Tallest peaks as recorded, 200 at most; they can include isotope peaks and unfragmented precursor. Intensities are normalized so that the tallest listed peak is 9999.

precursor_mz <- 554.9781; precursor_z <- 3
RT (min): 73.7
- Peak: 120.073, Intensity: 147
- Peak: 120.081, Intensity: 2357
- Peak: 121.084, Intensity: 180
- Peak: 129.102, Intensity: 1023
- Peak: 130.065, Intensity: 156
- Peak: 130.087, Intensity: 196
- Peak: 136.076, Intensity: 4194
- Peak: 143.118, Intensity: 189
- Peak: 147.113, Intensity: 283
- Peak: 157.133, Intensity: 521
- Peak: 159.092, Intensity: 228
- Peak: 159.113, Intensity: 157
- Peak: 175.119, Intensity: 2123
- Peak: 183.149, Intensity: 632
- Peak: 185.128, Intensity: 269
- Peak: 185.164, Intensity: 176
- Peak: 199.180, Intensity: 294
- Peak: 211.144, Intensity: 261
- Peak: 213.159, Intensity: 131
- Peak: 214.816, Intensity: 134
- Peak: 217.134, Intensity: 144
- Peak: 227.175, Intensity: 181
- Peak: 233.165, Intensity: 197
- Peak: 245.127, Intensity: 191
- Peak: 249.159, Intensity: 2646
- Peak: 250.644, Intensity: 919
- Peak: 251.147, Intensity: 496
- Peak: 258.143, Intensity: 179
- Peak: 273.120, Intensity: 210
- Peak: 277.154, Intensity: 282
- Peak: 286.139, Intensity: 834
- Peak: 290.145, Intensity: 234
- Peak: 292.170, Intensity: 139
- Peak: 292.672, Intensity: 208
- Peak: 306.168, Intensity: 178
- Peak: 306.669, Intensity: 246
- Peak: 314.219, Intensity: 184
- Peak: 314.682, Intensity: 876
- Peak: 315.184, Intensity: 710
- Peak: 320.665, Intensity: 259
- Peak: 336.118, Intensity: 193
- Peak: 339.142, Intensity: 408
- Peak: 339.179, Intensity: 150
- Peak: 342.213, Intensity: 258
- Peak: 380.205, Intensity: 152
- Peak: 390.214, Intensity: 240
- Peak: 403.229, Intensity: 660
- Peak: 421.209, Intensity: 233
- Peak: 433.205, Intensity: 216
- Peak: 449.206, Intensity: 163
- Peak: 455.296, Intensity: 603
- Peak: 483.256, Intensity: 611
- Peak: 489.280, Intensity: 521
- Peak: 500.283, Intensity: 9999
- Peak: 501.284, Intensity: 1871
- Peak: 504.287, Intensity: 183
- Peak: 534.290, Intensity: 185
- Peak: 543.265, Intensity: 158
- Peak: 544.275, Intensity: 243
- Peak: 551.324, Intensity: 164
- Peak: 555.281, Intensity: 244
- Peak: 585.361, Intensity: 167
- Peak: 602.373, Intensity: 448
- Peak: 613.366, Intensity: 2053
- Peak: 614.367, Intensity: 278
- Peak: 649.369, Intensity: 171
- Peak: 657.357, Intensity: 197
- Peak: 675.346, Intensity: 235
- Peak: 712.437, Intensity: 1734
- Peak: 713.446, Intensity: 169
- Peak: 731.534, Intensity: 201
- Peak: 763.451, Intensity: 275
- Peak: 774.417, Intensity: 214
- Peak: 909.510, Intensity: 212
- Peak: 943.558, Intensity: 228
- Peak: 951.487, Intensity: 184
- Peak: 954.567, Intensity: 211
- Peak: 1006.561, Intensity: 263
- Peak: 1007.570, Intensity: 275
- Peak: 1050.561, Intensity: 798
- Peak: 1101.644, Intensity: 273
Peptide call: LYDGLFK[GG]VIPLDR
Probability: 99%
PTMs: a diglycine remnant of ubiquitin on K7
Explained intensity: 77%
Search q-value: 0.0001
Species: Mus musculus
Observed mass: 1661.912 Da
Peak annotations: 175.119 is y1 | 290.145 is y2 | 403.229 is y3 | 500.283 is y4 | 250.644 is y4^2+ | 613.366 is y5 | 712.437 is y6 | 954.567 is y7 | 1101.644 is y8 | 551.324 is y8^2+ | 277.154 is b2 | 449.206 is b4 | 951.487 is b7 | 1050.561 is b8 | 273.120 is y2-NH3 | 483.256 is y4-NH3 | 544.275 is b5-H2O | 249.159 is a2 | 421.209 is a4 | 183.149 is IP-CO internal | 185.164 is VI-CO internal | 211.144 is IP internal | 213.159 is VI internal | 286.139 is DGL internal | 314.219 is K[GG]V-CO internal | 336.118 is YDG internal | 342.213 is K[GG]V internal | 390.214 is FK[GG] internal | 433.205 is DGLF internal | 455.296 is K[GG]VI internal | 489.280 is FK[GG]V internal | 120.081 is imm F | 136.076 is imm Y | 121.084 is imm F 13C | 251.147 is y4^2+ 13C | 501.284 is y4 13C | 614.367 is y5 13C | 713.446 is y6 13C
Likely also present: KHNYLPFIM[Oxidation]ELLK (3+, m/z 554.64): 147.113 is y1 | 380.205 is b3 | 543.265 is b4 | 909.510 is y7 | 1006.561 is y8

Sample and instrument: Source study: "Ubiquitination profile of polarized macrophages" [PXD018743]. Organism: Mus musculus. Sample details: material: macrophages; treatment: interleukin-4; extract: K-ε-GG ubiquitin remnant peptide enrichment. Digested with trypsin. Precursors were fragmented using HCD; instrument: Q Exactive.